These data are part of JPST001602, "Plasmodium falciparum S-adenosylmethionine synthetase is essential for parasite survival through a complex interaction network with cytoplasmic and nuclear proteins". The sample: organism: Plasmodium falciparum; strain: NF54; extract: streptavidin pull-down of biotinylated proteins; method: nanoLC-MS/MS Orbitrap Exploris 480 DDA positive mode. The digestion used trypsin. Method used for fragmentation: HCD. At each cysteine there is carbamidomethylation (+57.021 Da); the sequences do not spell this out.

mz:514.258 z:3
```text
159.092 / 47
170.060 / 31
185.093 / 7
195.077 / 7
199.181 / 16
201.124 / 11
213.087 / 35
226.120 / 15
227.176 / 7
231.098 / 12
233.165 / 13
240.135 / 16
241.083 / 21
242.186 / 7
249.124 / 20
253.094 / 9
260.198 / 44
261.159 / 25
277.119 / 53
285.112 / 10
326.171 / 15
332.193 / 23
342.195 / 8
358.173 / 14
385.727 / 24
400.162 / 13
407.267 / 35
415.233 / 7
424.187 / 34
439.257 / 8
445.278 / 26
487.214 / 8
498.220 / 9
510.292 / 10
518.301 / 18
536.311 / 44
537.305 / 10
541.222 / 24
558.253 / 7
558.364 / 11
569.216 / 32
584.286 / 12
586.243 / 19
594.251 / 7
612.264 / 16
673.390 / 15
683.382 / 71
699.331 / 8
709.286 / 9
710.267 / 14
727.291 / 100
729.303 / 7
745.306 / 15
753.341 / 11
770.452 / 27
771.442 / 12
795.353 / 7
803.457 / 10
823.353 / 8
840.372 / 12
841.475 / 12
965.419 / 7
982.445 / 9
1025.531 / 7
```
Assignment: EEEKNDLFEFLK
ID confidence: 0.99
Molecular formula: C70H105N15O24; Share of listed intensity explained: 39%; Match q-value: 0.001; Neutral mass: 1539.752 Da; Residues whose order the peaks leave open: E1-K4, N5-D6, L11-K12
Assigned peaks: 231.098 a2, 241.083 b2-H2O, 242.186 y2-H2O, 260.198 y2, 342.195 y5^2, 358.173 int KND, 407.267 y3, 424.187 int FEF, 487.214 int EKND, 498.220 b4-H2O, 518.301 y4-H2O, 536.311 y4, 612.264 b5-H2O, 683.382 y5, 727.291 b6-H2O, 745.306 b6, 840.372 b7-H2O, 1025.531 y8